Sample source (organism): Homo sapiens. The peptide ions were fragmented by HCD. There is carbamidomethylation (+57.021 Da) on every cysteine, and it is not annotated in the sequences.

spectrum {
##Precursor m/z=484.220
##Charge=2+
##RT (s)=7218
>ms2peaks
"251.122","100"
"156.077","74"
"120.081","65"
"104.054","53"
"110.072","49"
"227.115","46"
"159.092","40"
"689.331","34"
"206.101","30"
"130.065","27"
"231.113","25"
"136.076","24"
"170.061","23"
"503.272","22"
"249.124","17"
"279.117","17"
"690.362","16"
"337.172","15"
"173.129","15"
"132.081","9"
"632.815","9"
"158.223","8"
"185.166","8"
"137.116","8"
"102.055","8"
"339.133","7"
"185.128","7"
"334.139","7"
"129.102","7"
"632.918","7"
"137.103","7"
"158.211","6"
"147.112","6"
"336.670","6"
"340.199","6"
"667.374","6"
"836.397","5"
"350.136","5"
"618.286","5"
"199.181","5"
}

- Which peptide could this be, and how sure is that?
  MFADYLAH
Estimated confidence: strong

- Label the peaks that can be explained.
  y1 at 156.08, y2 at 227.12, y3 at 340.20, y5 at 618.29, y6 at 689.33, y7 at 836.40, b2 at 279.12, a2 at 251.12, internal LA at 185.13, internal FAD at 334.14, internal ADY at 350.14, imm(M) at 104.05, imm(H) at 110.07, imm(F) at 120.08, imm(Y) at 136.08

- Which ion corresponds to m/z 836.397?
  The signal at m/z 836.397 corresponds to y7, namely the last 7 residues (FADYLAH), charge 1+.